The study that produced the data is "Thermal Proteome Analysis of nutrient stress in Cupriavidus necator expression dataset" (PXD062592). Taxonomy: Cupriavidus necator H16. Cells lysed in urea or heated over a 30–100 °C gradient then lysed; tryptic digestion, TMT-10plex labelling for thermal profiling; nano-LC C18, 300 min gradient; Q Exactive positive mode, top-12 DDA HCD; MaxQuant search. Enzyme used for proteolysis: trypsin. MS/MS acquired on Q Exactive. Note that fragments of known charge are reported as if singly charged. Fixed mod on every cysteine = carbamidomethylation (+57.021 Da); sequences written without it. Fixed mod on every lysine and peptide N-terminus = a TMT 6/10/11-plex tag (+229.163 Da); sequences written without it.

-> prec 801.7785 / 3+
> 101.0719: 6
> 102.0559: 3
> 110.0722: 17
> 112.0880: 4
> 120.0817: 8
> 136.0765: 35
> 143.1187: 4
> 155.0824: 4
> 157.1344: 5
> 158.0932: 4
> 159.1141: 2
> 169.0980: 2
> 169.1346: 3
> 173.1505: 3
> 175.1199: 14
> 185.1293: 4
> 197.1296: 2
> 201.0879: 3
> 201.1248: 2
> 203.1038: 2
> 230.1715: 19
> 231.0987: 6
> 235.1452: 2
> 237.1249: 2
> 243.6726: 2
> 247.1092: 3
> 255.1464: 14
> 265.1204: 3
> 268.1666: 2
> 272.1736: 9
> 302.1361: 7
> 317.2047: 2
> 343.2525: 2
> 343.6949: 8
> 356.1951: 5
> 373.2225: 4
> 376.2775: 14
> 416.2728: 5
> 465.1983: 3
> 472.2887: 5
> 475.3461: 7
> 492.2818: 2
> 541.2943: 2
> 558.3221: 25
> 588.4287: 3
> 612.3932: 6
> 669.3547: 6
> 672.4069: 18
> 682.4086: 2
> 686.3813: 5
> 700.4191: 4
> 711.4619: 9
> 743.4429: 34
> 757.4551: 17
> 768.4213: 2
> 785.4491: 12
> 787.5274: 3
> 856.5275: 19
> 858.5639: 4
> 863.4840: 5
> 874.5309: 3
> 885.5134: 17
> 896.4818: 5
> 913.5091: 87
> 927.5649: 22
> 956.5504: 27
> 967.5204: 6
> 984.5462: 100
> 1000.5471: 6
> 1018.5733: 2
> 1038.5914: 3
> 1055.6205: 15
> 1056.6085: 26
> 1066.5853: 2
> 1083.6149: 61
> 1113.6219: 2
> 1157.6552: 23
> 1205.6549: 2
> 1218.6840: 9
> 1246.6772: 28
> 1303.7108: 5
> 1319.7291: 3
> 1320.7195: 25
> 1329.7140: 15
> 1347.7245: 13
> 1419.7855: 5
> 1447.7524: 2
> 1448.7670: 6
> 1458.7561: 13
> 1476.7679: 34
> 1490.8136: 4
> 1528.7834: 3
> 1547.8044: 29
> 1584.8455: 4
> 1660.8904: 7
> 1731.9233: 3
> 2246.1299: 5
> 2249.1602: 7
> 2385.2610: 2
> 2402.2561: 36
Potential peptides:
1) RGDQVQAVYTEALAISVTPR (prob. 99%)
Elemental formula: C102[13C]4H176N29[15N]O33 | Error: +0.7 ppm | Explained intensity: 81% | Backbone bonds with an ion: 16 of 19 | Protein match: DUF5666 domain-containing protein (H16_A2157, Q0K9R7) | Protein positions: 173-192 | Measured neutral mass: 2402.314 Da | Residues the ladder does not order: R1-D3, I15-S16
Annotation: 101.0719 (immonium Q); 102.0559 (immonium E); 112.0880 (immonium R-17); 136.0765 (immonium Y); 157.1344 (internal AL-28); 158.0932 (y1-17); 175.1199 (y1); 185.1293 (internal AL); 201.0879 (internal EA); 201.1248 (internal IS); 203.1038 (internal TE-28); 230.1715 (tag ion); 231.0987 (internal TE); 237.1249 (internal YT-28); 247.1092 (internal YT-18); 255.1464 (y2-17); 265.1204 (internal YT); 272.1736 (y2); 302.1361 (internal TEA); 343.6949 (b4^2); 356.1951 (y3-17); 373.2225 (y3); 465.1983 (internal YTEA); 472.2887 (y4); 541.2943 (b3-17); 558.3221 (b3); 669.3547 (b4-17); 672.4069 (y6); 686.3813 (b4); 743.4429 (y7); 757.4551 (a5); 768.4213 (b5-17); 785.4491 (b5); 856.5275 (y8); 885.5134 (a6); 896.4818 (b6-17); 913.5091 (b6); 927.5649 (y9); 956.5504 (a7); 967.5204 (b7-17); 984.5462 (b7); 1038.5914 (y10-18); 1055.6205 (a8); 1056.6085 (y10); 1066.5853 (b18^2); 1083.6149 (b8); 1157.6552 (y11); 1218.6840 (a9); 1246.6772 (b9); 1319.7291 (a10); 1320.7195 (y12); 1329.7140 (b10-18); 1347.7245 (b10); 1419.7855 (y13); 1448.7670 (a11); 1458.7561 (b11-18); 1476.7679 (b11); 1490.8136 (y14); 1547.8044 (b12); 1660.8904 (b13); 1731.9233 (b14)